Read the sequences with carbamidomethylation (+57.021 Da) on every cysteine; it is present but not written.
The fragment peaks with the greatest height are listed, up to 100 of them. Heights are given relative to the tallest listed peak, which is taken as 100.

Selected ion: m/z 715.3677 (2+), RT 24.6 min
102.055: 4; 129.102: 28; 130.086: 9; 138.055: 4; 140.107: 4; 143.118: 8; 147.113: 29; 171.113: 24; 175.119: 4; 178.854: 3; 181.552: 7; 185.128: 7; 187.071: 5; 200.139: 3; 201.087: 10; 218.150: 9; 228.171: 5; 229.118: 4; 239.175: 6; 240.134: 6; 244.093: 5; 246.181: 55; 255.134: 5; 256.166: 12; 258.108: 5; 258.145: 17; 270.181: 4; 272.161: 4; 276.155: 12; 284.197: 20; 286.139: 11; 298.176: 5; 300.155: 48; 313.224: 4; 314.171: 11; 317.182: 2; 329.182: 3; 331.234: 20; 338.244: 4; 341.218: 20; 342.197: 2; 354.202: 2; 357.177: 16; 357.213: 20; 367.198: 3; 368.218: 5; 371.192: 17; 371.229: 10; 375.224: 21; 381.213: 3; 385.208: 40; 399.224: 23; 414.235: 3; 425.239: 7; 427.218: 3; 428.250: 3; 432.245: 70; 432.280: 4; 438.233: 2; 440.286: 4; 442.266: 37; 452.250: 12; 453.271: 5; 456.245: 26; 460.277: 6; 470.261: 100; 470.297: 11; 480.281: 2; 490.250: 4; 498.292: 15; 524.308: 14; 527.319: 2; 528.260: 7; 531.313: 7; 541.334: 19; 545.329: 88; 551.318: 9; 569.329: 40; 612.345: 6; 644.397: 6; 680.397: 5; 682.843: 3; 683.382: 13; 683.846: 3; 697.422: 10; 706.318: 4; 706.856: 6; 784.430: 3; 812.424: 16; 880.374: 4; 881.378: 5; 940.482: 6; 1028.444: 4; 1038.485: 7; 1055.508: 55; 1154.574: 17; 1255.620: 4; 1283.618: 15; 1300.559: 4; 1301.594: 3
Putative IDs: {"RAK(+56.03)EAAEQDVEK": 0.90}
Precursor mass error: -0.0 ppm; Backbone bonds with an ion: 7 of 11; From protein: Large ribosomal subunit protein eL13 (RPL13, P26373); Species: Homo sapiens; Precursor neutral mass: 1428.721 Da; Order not fixed by the main ion series: R1-A5
Ion assignments:
imm E 102.06
y1-H2O 129.10
y1-NH3 130.09
y1 147.11
y2-H2O 258.15
y2 276.16
b6(2+) 342.20
y3-H2O 357.21
int. AK(+56.03)E-H2O 367.20
y3 375.22
int. AK(+56.03)E 385.21
int. AK(+56.03)EA 456.25
y4 490.25
b9(2+) 528.26
b5 612.35
b6 683.38
prec-NH3(2+) 706.86
a7 784.43
b7 812.42
b8 940.48
b9-NH3 1038.49
b9 1055.51
b10 1154.57
y11-H2O 1255.62
b11 1283.62

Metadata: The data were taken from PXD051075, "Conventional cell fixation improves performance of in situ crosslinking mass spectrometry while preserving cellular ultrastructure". Species in the dataset: Escherichia coli and Homo sapiens. The sample: strain: A549; material: cells; treatment: no fixation; dose: 1 mM labeling reagent; time: 30 min labeling; medium: Ham's F-12K with 10% FBS. Proteins were subjected to digestion with trypsin. Note that the data were acquired on Orbitrap Eclipse with HCD fragmentation.